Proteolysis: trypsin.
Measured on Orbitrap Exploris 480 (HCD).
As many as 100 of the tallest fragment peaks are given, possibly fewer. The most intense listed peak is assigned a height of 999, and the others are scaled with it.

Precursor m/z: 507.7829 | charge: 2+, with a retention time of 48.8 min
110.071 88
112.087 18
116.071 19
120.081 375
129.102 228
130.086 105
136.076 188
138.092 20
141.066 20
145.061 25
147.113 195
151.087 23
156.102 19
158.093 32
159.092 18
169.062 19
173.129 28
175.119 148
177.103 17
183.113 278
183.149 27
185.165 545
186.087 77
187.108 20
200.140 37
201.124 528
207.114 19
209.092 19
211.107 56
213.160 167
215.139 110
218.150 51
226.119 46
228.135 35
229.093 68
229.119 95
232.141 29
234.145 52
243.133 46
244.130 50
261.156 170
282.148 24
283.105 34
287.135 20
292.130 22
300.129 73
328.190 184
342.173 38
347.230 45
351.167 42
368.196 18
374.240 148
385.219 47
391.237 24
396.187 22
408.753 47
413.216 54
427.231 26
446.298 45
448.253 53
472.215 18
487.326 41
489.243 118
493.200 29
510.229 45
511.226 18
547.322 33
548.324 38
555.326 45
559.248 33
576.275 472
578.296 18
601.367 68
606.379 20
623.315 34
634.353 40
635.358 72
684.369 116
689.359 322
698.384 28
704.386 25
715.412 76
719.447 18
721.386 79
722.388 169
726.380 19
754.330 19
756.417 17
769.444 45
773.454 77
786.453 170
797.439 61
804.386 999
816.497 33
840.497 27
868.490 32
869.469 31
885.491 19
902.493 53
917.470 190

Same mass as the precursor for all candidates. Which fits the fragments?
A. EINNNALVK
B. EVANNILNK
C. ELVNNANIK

B
Series b and y, matched ions: 2 for A, 8 for B and 3 for C.

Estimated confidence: secure, 99%
Peak labels: y1-H2O = 129.102, y1-NH3 = 130.086, y1 = 147.113, a2 = 201.124, b2-H2O = 211.107, b2 = 229.119, y2-NH3 = 244.130, y2 = 261.156, b3-H2O = 282.148, int. ANN = 300.129, y3 = 374.240, y7-NH3²⁺ = 385.219, b4-H2O = 396.187, int. ANNI = 413.216, y4 = 487.326, b5-H2O = 510.229, y5 = 601.367, b6-H2O = 623.315, y6-NH3 = 698.384, y6 = 715.412, y7 = 786.453, y8-NH3 = 868.490
Probable co-eluting peptide: LENNVVLSK [z=2] - y2 = 234.145, b2 = 243.133, y3 = 347.230, y4 = 446.298, y7 = 773.454, b8 = 869.469, y8 = 902.493